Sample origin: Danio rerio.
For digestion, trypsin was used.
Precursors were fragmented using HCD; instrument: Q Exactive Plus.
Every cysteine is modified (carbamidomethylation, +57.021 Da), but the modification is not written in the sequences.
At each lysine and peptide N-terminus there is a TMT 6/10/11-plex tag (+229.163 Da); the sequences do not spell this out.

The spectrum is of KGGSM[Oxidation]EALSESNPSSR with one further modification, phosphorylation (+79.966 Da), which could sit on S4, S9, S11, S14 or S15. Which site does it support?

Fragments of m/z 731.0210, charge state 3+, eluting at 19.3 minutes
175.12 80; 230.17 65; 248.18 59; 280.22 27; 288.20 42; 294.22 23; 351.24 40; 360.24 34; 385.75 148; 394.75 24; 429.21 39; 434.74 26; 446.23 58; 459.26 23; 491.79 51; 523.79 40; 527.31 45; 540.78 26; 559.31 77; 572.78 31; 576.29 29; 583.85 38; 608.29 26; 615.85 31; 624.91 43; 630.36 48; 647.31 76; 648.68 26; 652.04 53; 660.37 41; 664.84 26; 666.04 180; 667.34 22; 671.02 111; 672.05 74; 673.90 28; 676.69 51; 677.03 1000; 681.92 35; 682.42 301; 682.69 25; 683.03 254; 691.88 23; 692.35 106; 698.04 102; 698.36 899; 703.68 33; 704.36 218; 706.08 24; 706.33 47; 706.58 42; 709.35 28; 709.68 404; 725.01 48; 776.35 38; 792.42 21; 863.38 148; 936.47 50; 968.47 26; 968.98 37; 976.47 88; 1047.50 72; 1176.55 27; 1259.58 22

site: S4 | peptide: KGGS[Phospho]M[Oxidation]EALSESNPSSR. Looking at y8+ at 863.38, y9+ at 976.47 and y10+ at 1047.50, the match is with S4, not with S9. The fragment evidence, y6+ at 647.31, y8+ at 863.38 and y9+ at 976.47, agrees with S4 but not with S11. Looking at y6+ at 647.31, y8+ at 863.38 and y9+ at 976.47, the match is with S4, not with S14.

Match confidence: 0.99
Fragment matches: 175.12 [y1+] | 230.17 [intact tag] | 294.22 [b1++] | 351.24 [b3++] | 385.75 [b4-H3PO4++] | 429.21 [y4-NH3+] | 434.74 [b4++] | 446.23 [y4+] | 459.26 [b5-H3PO4++] | 523.79 [b6-H3PO4++] | 559.31 [b7-H3PO4++] | 572.78 [b6++] | 608.29 [b7++] | 615.85 [b8-H3PO4++] | 647.31 [y6+] | 664.84 [b8++] | 698.36 [p-H3PO4+++] | 709.68 [p-CH4SO+++] | 725.01 [p-H2O+++] | 776.35 [y7+] | 863.38 [y8+] | 976.47 [y9+] | 1047.50 [y10+] | 1176.55 [y11+] | 1259.58 [y12-CH4SO+]